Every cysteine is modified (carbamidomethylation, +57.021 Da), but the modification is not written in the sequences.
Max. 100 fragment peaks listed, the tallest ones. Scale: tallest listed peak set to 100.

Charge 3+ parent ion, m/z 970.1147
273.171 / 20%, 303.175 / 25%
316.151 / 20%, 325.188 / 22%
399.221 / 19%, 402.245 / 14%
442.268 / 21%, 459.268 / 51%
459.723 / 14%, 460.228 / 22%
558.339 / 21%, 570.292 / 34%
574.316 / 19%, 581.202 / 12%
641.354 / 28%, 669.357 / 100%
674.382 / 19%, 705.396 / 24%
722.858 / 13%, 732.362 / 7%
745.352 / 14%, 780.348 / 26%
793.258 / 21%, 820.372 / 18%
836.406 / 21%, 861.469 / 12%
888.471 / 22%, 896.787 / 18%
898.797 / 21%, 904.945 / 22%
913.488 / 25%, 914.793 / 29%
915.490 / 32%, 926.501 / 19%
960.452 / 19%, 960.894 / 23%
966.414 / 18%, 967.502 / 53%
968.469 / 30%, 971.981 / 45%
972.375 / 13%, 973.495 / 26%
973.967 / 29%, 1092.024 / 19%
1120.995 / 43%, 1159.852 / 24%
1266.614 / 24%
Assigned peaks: 303.18 = y3 +GAR, 402.25 = y4 +V, 459.27 = y5 +G, 558.34 = y6 +V, 705.40 = y7 +F, 570.29 = b7, 669.36 = b8 +V, 913.49 = b10 +PF, 325.19 = int. AGVP
Best match: AIAGEAGVPFFSCSGSEFEEMFVGVGAR
Confidence in the match: probable
Runners-up: n/a
Chemical formula: C129H190N32O41S2 | Matched intensity: 27% | Bonds covered: 8 of 27 | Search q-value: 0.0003 | Observed mass: 2907.322 Da

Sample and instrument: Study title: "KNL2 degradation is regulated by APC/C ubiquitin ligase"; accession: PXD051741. The sample was taken from Arabidopsis thaliana. The sample: extract: IgG bead affinity purification, in-gel tryptic digest. Digestion was done with trypsin. Measurements were performed with maXis as the instrument.